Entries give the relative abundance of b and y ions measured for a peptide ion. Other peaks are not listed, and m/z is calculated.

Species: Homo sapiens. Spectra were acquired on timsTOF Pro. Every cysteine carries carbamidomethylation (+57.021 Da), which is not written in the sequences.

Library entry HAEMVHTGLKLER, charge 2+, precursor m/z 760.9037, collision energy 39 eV
```text
m/z:1346.688 abundance:8 id:b12+,
m/z:1312.704 abundance:9 id:y11+,
m/z:1183.662 abundance:15 id:y10+,
m/z:1104.562 abundance:23 id:b10+,
m/z:1052.621 abundance:35 id:y9+,
m/z:953.553 abundance:20 id:y8+,
m/z:816.494 abundance:29 id:y7+,
m/z:806.361 abundance:32 id:b7+,
m/z:715.446 abundance:37 id:y6+,
m/z:705.314 abundance:44 id:b6+,
m/z:658.425 abundance:51 id:y5+,
m/z:568.255 abundance:100 id:b5+,
m/z:545.341 abundance:22 id:y4+,
m/z:469.186 abundance:43 id:b4+,
m/z:417.246 abundance:39 id:y3+,
m/z:338.146 abundance:46 id:b3+,
m/z:209.103 abundance:48 id:b2+
```

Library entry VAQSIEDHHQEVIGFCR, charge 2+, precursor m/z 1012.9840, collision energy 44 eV
```text
m/z:1145.552 abundance:59 id:y9+,
m/z:1008.493 abundance:62 id:y8+,
m/z:880.435 abundance:18 id:y7+,
m/z:880.416 abundance:100 id:b8+,
m/z:751.392 abundance:49 id:y6+,
m/z:743.357 abundance:21 id:b7+,
m/z:652.324 abundance:93 id:y5+,
m/z:539.240 abundance:51 id:y4+,
m/z:499.287 abundance:61 id:b5+,
m/z:335.150 abundance:52 id:y2+
```

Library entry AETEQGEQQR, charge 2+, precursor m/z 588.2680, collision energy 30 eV
```text
m/z:975.449 abundance:41 id:y8+,
m/z:874.401 abundance:25 id:y7+,
m/z:745.359 abundance:58 id:y6+,
m/z:617.300 abundance:100 id:y5+,
m/z:560.279 abundance:59 id:y4+,
m/z:431.236 abundance:96 id:y3+,
m/z:302.135 abundance:52 id:b3+
```

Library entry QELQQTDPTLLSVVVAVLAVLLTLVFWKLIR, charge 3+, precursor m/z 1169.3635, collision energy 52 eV
```text
m/z:1440.391 abundance:41 id:y26++,
m/z:1332.353 abundance:41 id:y24++,
m/z:1074.682 abundance:17 id:y8+,
m/z:1041.485 abundance:26 id:b9+,
m/z:961.598 abundance:29 id:y7+,
m/z:928.100 abundance:51 id:y16++,
m/z:862.530 abundance:51 id:y6+,
m/z:843.384 abundance:86 id:b7+,
m/z:786.505 abundance:61 id:y13++,
m/z:728.357 abundance:26 id:b6+,
m/z:715.461 abundance:33 id:y5+,
m/z:701.453 abundance:24 id:y11++,
m/z:627.310 abundance:68 id:b5+,
m/z:529.382 abundance:67 id:y4+,
m/z:499.251 abundance:63 id:b4+,
m/z:401.287 abundance:30 id:y3+,
m/z:371.193 abundance:100 id:b3+,
m/z:258.108 abundance:67 id:b2+
```

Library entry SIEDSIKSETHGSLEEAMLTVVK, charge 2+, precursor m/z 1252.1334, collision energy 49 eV
```text
m/z:1643.831 abundance:36 id:y15+,
m/z:1413.741 abundance:100 id:y13+,
m/z:773.404 abundance:93 id:b7+,
m/z:690.422 abundance:46 id:y6+,
m/z:645.309 abundance:36 id:b6+,
m/z:446.297 abundance:36 id:y4+,
m/z:345.250 abundance:39 id:y3+
```

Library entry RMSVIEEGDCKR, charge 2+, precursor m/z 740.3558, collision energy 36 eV
```text
m/z:1323.603 abundance:40 id:y11+,
m/z:1017.467 abundance:100 id:b9+,
m/z:845.419 abundance:42 id:b7+,
m/z:764.336 abundance:21 id:y6+,
m/z:716.376 abundance:74 id:b6+,
m/z:587.333 abundance:77 id:b5+,
m/z:463.245 abundance:87 id:y3+
```